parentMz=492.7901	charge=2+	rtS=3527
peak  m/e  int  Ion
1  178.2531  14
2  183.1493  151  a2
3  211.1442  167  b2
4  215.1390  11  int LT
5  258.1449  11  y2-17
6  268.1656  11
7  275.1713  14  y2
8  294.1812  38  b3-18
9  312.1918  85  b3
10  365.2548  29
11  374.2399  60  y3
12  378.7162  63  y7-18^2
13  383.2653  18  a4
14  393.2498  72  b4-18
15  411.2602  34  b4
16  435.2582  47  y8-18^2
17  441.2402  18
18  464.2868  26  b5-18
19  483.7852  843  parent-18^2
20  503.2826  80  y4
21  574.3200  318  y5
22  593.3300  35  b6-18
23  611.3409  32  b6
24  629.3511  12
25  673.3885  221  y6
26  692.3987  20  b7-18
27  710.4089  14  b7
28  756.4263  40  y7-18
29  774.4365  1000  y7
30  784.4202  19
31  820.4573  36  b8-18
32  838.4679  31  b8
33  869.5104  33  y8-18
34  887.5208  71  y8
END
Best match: PLTVAEVQK
Confidence in the match: secure, 99%
Error: +0.5 ppm; Intensity explained: 97%; Backbone bonds with an ion: 8 of 8; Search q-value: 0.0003; Taxon: Homo sapiens; Measured neutral mass: 983.566 Da

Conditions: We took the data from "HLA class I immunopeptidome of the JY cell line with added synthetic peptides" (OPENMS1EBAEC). The sample derives from Homo sapiens. Recorded for this sample: strain: JY cell line. Sample preparation did not include digestion with a protease. The experiment used CID for fragmentation.